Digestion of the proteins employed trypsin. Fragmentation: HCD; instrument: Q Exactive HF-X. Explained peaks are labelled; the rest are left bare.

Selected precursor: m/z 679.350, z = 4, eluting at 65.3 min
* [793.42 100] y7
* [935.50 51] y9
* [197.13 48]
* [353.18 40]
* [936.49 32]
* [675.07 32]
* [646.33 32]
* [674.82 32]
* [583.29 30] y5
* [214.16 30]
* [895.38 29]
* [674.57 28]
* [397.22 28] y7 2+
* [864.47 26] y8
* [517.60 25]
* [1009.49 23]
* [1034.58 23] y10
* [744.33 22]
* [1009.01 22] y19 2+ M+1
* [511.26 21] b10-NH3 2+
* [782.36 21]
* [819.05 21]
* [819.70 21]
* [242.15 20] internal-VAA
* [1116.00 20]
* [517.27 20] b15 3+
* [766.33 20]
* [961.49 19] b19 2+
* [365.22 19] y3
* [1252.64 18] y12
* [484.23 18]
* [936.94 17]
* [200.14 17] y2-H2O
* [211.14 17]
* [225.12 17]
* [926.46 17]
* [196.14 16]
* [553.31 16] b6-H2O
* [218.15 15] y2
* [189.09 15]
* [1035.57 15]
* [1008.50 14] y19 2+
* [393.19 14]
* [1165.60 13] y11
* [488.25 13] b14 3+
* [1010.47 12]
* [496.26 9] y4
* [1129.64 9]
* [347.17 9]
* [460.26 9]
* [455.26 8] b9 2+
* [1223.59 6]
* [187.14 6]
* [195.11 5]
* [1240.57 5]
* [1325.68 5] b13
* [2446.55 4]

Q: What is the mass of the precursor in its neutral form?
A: 2713.371 Da, obtained as 4 × (m/z − 1.00728).

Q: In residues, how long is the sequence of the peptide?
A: 26 residues in total.

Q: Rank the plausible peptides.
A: KGAGKEQPLEMGVHSMVAAPLSMFAK [high, 99%]

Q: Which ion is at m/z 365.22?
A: The peak at m/z 365.22 belongs to y3, i.e. the last 3 residues (FAK), charge 1+.